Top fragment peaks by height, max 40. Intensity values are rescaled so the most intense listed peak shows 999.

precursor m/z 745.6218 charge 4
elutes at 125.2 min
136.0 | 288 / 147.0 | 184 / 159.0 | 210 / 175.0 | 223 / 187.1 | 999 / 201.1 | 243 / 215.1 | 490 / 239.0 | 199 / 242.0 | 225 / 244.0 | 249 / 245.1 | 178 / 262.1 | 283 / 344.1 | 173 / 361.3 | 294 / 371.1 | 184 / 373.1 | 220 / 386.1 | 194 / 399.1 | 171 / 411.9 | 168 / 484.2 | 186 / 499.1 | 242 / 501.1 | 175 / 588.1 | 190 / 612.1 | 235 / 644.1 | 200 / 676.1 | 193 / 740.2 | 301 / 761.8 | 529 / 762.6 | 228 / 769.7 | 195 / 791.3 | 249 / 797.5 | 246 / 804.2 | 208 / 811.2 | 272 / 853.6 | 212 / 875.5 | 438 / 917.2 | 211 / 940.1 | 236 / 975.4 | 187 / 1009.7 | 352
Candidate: THLLSAAQGHM[Oxidation]DEDVQEALLQIIQM[Oxidation]R
P(correct): 90%
Mods: oxidation on M11 and oxidation on M25; Formula: C125H207N37O43S2; Backbone bonds with an ion: 11 of 25; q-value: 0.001; Protein: Uveal autoantigen with coiled-coil domains and ankyrin repeats (UACA, Q9BZF9); Protein's organism: Homo sapiens; Order not shown by the fragments: T1-H2, L3-Q8, G9-D14, I22-M25
Assignments: 761.8 [b14++], 875.5 [b16++], 811.2 [b15++], 940.1 [b17++], 175.0 [y1+], 917.2 [y7+], 804.2 [y6+], 239.0 [b2+], 676.1 [y5+], 975.4 [b18++], 411.9 [b8++]

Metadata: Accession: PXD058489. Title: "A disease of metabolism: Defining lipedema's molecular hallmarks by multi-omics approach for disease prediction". The sample was obtained from Homo sapiens. Sample details: run type: fraction series; material: subcutaneous adipose tissue; fraction: gel slice 1. For digestion, trypsin was used. Spectrometer: Orbitrap Fusion Lumos. Fragment masses are of low resolution, good to about 0.5 m/z.